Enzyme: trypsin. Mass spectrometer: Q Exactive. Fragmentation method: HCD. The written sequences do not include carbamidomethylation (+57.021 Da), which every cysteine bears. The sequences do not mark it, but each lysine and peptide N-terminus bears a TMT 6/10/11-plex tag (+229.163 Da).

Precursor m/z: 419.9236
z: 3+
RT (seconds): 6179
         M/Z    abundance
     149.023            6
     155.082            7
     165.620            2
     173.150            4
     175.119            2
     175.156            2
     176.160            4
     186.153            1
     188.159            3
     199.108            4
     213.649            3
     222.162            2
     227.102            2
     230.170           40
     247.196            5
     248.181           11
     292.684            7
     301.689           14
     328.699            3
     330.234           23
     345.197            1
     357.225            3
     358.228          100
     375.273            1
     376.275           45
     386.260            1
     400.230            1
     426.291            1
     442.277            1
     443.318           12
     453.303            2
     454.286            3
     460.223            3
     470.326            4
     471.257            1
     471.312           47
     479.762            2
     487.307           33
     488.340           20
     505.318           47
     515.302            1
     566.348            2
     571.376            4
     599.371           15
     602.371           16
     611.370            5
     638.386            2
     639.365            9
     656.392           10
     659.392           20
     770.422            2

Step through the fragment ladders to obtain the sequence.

The neutral mass of the precursor (m/z 419.9236, 3+) is 1256.749 Da.

y series | from C-terminus | start H2O + H+ (19.018):
y1 376.275: +357.257 = K(+229.16)
y2 505.318: +129.043 = E
y3 602.371: +97.053 = P
y4 659.392: +57.021 = G
End of the y ladder to MH+: 598.36 = a gap, left open

b-ion series, N-terminus onward, starting at 1.007 (a proton):
b1 358.228: +357.221 = Q with the terminal +229.16
b2 471.312: +113.084 = L/I
b3 599.371: +128.059 = Q
b4 656.392: +57.021 = G
How far from the last b ion to MH+ minus water? 583.35 = a gap, left open

The match is the peptide QLQGPEK. Its calculated mass is 1256.749 Da. Caveat: nothing in these steps tells L from I.

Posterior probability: 99%
Fragment annotation: 155.082 [int. GP], 199.108 [int. PE-CO], 227.102 [int. PE], 230.170 [tag ion], 292.684 [y3-H2O^2], 301.689 [y3^2], 330.234 [a1], 358.228 [b1], 376.275 [y1], 443.318 [a2], 453.303 [b2-H2O], 454.286 [b2-NH3], 471.312 [b2], 487.307 [y2-H2O], 505.318 [y2], 571.376 [a3], 599.371 [b3], 602.371 [y3], 638.386 [b4-H2O], 639.365 [b4-NH3], 656.392 [b4], 659.392 [y4], 770.422 [y5-NH3]